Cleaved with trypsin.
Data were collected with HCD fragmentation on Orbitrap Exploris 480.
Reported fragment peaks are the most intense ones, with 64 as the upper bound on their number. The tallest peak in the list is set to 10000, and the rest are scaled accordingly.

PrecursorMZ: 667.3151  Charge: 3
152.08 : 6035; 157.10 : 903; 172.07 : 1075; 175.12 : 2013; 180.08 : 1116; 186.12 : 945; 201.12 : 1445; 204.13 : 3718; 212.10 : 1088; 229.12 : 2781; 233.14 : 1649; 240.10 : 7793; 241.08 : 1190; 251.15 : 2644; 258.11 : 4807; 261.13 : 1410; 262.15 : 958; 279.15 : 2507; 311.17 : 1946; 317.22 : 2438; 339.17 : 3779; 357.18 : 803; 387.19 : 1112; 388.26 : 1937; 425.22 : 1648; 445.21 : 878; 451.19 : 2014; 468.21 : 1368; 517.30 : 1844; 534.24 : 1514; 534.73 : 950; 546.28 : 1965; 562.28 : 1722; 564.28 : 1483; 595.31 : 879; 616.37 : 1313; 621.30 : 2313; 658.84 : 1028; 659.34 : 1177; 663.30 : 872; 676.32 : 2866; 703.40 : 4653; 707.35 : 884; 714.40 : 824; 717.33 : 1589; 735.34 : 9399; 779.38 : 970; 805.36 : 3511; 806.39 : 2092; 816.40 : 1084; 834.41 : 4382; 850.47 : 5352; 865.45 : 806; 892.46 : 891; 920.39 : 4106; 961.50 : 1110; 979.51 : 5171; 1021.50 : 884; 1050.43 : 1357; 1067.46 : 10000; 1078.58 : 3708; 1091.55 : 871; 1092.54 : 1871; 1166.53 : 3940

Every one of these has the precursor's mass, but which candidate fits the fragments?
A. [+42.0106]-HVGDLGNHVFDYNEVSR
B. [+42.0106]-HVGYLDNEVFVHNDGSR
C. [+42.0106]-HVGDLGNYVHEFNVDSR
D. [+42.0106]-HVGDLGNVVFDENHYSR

The answer is D, [+42.0106]-HVGDLGNVVFDENHYSR. Ion types: b and y; matched: 8 for A, 4 for B, 8 for C and 17 for D.

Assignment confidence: good, 85%
Peak assignments:
175.12 → y1 +R
262.15 → y2 +S
425.22 → y3 +Y
562.28 → y4 +H
676.32 → y5 +N
805.36 → y6 +E
920.39 → y7 +D
1067.46 → y8 +F
534.24 → y8^2
1166.53 → y9 +V
180.08 → b1 +[+42.0106]-H
279.15 → b2 +V
451.19 → b4 +GD
564.28 → b5 +L
621.30 → b6 +G
735.34 → b7 +N
834.41 → b8 +V
1050.43 → y8-NH3
261.13 → b2-H2O
717.33 → b7-H2O
816.40 → b8-H2O
152.08 → a1
251.15 → a2
707.35 → a7
157.10 → int VG
172.07 → int GN
201.12 → int DL-CO
229.12 → int DL